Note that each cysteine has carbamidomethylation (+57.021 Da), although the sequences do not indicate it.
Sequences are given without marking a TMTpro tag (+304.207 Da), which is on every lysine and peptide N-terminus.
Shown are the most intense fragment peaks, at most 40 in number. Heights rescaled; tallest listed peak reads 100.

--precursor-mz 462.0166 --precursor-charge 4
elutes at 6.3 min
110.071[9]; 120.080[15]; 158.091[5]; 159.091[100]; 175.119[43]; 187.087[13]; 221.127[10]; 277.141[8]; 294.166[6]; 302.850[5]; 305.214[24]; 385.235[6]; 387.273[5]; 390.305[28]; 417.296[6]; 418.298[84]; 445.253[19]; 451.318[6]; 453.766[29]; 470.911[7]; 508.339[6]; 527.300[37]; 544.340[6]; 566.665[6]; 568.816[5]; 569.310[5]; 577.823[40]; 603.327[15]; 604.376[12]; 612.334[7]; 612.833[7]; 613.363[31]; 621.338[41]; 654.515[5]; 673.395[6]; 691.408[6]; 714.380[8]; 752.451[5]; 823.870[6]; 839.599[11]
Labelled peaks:
imm(H)	110.07
imm(F)	120.08
y1-NH3	158.09
imm(W)	159.09
y1	175.12
int HR	294.17
y7+++	302.85
tag ion	305.21
y6++	385.24
y3	387.27
a1	390.31
b1	418.30
y7-NH3++	445.25
y7++	453.77
y8++	527.30
y9-H2O++	568.82
y9-NH3++	569.31
y9++	577.82
b2	604.38
y10-H2O++	612.33
y10-NH3++	612.83
y5	613.36
y10++	621.34
b3-H2O	673.40
b3	691.41
y11++	714.38
Ranked matches:
1. LWSTFHRPELVR	0.99
Mods: only the fixed ones | Calculated monoisotopic mass: 1844.0382 Da | Mass error: -0.5 ppm | Intensity explained: 84% | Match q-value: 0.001 | Species: Homo sapiens | Precursor neutral mass: 1844.037 Da | Order not shown by the fragments: P8-E9, L10-V11

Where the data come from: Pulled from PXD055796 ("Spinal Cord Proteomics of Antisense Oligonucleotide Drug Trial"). Organism: Homo sapiens. The sample: run type: fraction series; material: spinal cord tissue; extract: high-pH reversed-phase peptide fraction; fraction: 28. The proteins underwent trypsin digestion. Instrument: Orbitrap Astral; fragmentation: HCD.